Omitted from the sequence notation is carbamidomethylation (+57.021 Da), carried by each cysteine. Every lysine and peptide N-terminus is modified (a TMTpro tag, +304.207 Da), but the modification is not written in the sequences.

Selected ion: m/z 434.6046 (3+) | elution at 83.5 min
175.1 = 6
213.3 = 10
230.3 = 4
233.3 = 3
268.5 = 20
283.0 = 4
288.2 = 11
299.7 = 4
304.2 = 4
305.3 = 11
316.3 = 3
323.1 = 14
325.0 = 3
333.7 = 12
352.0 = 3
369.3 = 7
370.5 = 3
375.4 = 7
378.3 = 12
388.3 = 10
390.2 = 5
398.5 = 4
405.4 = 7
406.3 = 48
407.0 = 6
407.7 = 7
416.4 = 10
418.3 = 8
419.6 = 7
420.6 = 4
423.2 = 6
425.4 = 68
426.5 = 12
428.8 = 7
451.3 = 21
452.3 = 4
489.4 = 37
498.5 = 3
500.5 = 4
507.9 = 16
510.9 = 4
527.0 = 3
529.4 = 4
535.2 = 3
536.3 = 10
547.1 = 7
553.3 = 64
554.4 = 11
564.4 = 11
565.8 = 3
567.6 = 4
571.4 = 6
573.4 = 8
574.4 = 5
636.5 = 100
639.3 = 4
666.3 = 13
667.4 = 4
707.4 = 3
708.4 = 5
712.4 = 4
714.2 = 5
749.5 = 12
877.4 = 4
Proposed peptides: {"LAFIQHLR": 0.99}
Modified residues: only the fixed ones
Chemical formula: C55[13C]7H101N15[15N]2O13
Calculated monoisotopic mass: 1300.7940 Da
Measured neutral mass: 1300.792 Da
Stretches of unproven order: none
Assigned peaks: {"b_3": 636.5, "y_3": 425.4, "y_4": 553.3, "b_2": 489.4, "b_6 2+": 507.9, "y_5": 666.3, "b_4": 749.5, "y_5 2+": 333.7, "y_3 iso1": 426.5, "b_7 2+": 564.4, "y_2": 288.2, "y_4 iso1": 554.4, "y_4-NH3": 536.3, "y_3 2+": 213.3, "b_1": 418.3, "y_1": 175.1, "a_1": 390.2, "y_5 iso1": 667.4, "b_5": 877.4}

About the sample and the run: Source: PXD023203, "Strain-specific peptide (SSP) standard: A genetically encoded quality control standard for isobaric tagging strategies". Source organism: Mus musculus. The protease here was trypsin. The mass spectrometer used was Orbitrap Eclipse, with CID as the fragmentation method. The fragment scans are low resolution (about ±0.5 m/z).